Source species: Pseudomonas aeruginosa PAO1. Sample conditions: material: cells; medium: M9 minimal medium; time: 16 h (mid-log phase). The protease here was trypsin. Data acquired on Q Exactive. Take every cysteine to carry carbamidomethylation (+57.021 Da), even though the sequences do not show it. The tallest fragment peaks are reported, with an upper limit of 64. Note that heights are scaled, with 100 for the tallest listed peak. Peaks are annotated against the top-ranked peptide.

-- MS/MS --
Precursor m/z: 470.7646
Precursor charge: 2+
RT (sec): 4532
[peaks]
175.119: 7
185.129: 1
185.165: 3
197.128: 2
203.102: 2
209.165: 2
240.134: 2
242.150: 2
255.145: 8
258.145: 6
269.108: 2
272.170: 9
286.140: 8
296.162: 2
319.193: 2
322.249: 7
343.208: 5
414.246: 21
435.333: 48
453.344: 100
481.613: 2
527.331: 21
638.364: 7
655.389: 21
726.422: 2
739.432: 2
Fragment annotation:
  175.119 y1
  272.170 y2
  343.208 y3
  414.246 y4
  527.331 y5
  655.389 y6
  286.140 b3
  255.145 y2-NH3
  638.364 y6-NH3
  258.145 a3
  240.134 int(AAP)
Match: DGIQLAAPR
Assignment confidence: 99%
Chemical formula: C40H69N13O13
Theoretical neutral mass: 939.5138 Da
Mass error: +0.9 ppm
Matched intensity: 39%
Bonds covered: 6 of 8
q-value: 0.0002
Protein: Ribosomal RNA small subunit methyltransferase B (rsmB, Q9I7A9)
Protein's organism: Pseudomonas aeruginosa
Order not shown by the fragments: D1-I3